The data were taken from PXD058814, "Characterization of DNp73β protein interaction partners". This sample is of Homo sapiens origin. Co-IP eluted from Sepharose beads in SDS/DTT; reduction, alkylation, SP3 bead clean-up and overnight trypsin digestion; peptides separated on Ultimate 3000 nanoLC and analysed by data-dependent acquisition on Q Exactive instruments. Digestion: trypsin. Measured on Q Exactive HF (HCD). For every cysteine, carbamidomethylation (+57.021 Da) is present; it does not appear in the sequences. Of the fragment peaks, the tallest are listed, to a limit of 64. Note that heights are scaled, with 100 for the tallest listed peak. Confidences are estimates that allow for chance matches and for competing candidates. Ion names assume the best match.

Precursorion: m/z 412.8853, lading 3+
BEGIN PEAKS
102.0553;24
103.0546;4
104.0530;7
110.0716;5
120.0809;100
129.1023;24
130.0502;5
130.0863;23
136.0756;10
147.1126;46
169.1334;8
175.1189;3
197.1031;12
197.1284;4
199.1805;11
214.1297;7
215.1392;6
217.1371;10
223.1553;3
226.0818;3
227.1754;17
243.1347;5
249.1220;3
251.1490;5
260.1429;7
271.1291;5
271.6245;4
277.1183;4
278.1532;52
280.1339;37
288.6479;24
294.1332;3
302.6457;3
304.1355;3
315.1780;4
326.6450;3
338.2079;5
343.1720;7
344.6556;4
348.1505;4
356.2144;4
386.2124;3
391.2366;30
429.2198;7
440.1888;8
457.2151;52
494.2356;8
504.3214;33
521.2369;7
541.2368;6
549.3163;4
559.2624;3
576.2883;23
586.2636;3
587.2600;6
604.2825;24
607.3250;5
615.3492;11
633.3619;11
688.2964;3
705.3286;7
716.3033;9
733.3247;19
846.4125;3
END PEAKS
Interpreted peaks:
y1 +K: 147.1126
y2 +M: 278.1532
y3 +L: 391.2366
y4 +I: 504.3214
y5 +E: 633.3619
b2 +GR: 214.1297
b3 +E: 343.1720
b4 +N: 457.2151
b5 +F: 604.2825
b5^2: 302.6457
b6 +E: 733.3247
b7 +I: 846.4125
y1-H2O: 129.1023
y1-NH3: 130.0863
y2-H2O: 260.1429
y5-H2O: 615.3492
b2-NH3: 197.1031
b4-NH3: 440.1888
b5-NH3: 587.2600
b5-NH3^2: 294.1332
b6-NH3: 716.3033
a3: 315.1780
a4: 429.2198
a5: 576.2883
a6: 705.3286
internal IL-CO: 199.1805
internal EI-CO: 215.1392
internal IL: 227.1754
internal EI: 243.1347
internal FE-CO: 249.1220
internal FE: 277.1183
imm E: 102.0553
imm M: 104.0530
imm F: 120.0809
Leading candidate: GRENFEILMK
Probability correct: 0.99
Calculated monoisotopic mass: 1235.6332 Da
Error: +0.7 ppm
Bonds covered: 8 of 9
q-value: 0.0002
From protein: Tumor protein p73 (TP73, O15350)
Neutral mass: 1235.634 Da